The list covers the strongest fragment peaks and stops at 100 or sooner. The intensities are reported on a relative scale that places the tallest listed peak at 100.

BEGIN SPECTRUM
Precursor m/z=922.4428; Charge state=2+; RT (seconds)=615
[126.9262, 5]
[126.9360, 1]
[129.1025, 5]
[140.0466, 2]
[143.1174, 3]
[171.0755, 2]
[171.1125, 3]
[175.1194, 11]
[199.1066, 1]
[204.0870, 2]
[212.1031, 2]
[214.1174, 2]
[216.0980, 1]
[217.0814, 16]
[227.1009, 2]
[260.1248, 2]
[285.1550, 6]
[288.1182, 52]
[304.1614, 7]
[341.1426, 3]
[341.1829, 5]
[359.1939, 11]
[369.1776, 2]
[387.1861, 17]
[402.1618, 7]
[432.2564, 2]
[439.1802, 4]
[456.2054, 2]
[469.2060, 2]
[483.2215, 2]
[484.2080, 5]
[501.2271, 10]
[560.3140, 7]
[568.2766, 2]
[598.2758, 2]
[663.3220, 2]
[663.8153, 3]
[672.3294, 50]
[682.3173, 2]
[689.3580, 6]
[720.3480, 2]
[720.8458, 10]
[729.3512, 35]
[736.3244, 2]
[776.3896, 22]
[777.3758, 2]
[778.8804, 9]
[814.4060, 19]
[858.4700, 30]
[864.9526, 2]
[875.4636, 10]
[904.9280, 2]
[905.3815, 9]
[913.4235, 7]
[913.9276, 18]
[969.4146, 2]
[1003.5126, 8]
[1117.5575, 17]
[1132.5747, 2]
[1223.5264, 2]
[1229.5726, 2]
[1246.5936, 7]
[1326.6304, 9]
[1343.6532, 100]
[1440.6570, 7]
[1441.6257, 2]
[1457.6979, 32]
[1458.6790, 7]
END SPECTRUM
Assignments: int AV-CO = 143.1174 | int AV = 171.1125 | y1 = 175.1194 | int PE-CO = 199.1066 | int NP = 212.1031 | int VN = 214.1174 | b2 = 217.0814 | int PE = 227.1009 | a3 = 260.1248 | int AVN = 285.1550 | b3 = 288.1182 | y2 = 304.1614 | int NPE = 341.1426 | a4 = 359.1939 | b4-H2O = 369.1776 | b4 = 387.1861 | y3 = 432.2564 | int PENQ = 469.2060 | b5-H2O = 483.2215 | b5-NH3 = 484.2080 | b5 = 501.2271 | y4 = 560.3140 | b6 = 598.2758 | y11-H2O++ = 663.3220 | y11-NH3++ = 663.8153 | y11++ = 672.3294 | y5 = 689.3580 | y12-H2O++ = 720.3480 | y12-NH3++ = 720.8458 | y12++ = 729.3512 | y6 = 776.3896 | y13++ = 778.8804 | y14++ = 814.4060 | y7 = 875.4636 | precursor-NH3++ = 913.9276 | b9 = 969.4146 | y8 = 1003.5126 | y9 = 1117.5575 | y10-NH3 = 1229.5726 | y10 = 1246.5936 | y11-NH3 = 1326.6304 | y11 = 1343.6532 | y12-NH3 = 1440.6570 | y12 = 1457.6979
Shortlist: {"TDAVNPENQVSEQKER": "confident, 99%"}
Calculated mass: 1842.8708 Da; Precursor error: +0.1 ppm; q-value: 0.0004; Protein match: 2-hydroxyacyl-CoA lyase 2 (bcpC, A0A2B4R8E5); Organism: Stylophora pistillata; Neutral mass: 1842.871 Da; Termini: one end was not made by the enzyme; Residues the ladder does not order: T1-D2

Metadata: The proteins were cleaved with trypsin. Spectra were acquired by HCD fragmentation.